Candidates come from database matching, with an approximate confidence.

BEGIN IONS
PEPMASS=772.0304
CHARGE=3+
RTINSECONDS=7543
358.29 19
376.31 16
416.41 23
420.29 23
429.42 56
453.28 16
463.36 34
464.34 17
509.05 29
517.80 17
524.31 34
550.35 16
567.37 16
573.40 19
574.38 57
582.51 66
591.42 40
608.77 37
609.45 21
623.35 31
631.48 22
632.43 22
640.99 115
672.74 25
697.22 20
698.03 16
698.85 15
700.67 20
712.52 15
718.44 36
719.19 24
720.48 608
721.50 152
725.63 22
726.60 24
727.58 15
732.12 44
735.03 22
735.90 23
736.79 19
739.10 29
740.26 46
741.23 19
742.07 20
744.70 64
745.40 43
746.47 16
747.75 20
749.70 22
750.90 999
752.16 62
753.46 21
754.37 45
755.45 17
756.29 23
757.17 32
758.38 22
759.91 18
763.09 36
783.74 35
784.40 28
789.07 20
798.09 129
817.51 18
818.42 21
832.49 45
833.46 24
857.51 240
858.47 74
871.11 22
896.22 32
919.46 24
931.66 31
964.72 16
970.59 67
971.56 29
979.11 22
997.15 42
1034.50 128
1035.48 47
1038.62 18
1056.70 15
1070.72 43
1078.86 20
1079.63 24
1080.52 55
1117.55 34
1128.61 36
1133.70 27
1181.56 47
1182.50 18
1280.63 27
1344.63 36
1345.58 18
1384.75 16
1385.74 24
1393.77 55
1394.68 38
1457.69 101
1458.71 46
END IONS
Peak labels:
ion	m/z
y4	524.31
b3	574.38
y5	623.35
b4	631.48
y10++	640.99
b5	718.44
y6	720.48
y6 iso1	721.50
b12++	798.09
b6	832.49
y7	857.51
y7 iso1	858.47
y15++	871.11
b7	919.46
b15++	931.66
y8	970.59
y8 iso1	971.56
y17++	979.11
b16++	997.15
b8	1034.50
b8 iso1	1035.48
b17++	1070.72
y9	1133.70
b9	1181.56
b9 iso1	1182.50
y10	1280.63
b10	1344.63
b10 iso1	1345.58
b11	1457.69
b11 iso1	1458.71
First choice: [TMT6plex]-QSEGSNSDM[Oxidation]YLHPVAMFR
Confidence in the match: very high
Other contenders: none in contention
Elemental formula: C96[13C]4H153N26[15N]O32S2 | Monoisotopic mass: 2313.0721 Da | Error: -1.2 ppm | Bond coverage: 16 of 17 | Protein's organism: Mus musculus | Neutral mass: 2313.069 Da | Order taken from the database: S2-E3

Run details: Species: Mus musculus. Digested with trypsin. The spectra come from Orbitrap Fusion Lumos, and fragmentation was by CID. MS2 resolution: low (0.5 m/z tolerance).